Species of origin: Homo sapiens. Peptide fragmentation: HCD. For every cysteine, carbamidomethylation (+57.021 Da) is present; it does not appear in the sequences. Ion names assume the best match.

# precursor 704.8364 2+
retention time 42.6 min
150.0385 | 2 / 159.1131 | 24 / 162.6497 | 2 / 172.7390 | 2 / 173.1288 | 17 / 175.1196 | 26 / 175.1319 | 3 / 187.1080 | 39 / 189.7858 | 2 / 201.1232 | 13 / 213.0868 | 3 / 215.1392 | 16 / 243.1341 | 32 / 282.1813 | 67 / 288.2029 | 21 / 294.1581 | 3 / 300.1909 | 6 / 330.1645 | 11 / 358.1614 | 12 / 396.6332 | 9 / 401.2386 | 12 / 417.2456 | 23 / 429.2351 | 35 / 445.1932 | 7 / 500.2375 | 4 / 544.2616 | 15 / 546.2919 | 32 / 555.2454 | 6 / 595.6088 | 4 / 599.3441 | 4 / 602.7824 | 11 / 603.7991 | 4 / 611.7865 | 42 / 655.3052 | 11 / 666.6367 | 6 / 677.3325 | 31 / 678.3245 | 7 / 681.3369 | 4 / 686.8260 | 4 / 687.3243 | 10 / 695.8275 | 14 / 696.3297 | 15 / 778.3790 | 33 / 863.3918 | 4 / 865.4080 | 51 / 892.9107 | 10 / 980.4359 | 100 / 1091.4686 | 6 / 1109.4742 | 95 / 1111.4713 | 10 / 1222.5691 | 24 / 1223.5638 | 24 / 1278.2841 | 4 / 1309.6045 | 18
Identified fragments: y8 980.4359; y9 1109.4742; b3-H2O 282.1813; y7 865.4080; y10++ 611.7865; b2 187.1080; b4 429.2351; y6 778.3790; y4 546.2919; internal-LE 243.1341; y5 677.3325; y1 175.1196; y10 13C 1223.5638; a2 159.1131; y10 1222.5691; y3 417.2456; y2 288.2029; y11 1309.6045; internal-SL-CO 173.1288; internal-LE-CO 215.1392; parent-NH3++ 696.3297; b5 544.2616; parent-H2O++ 695.8275; internal-SL 201.1232; a4 401.2386; internal-LED 358.1614; internal-SLE 330.1645; y11++ 655.3052; y10-H2O++ 602.7824; internal-SLED 445.1932; b3 300.1909; y9++ 555.2454; y9-H2O 1091.4686; b8 863.3918
Putative peptide: VSLEDSTMEEIR (almost certain, 99%)
Modifications: none | Formula: C57H97N15O24S | Precursor error: +2.2 ppm | Neutral mass: 1407.658 Da | Stretches of unproven order: none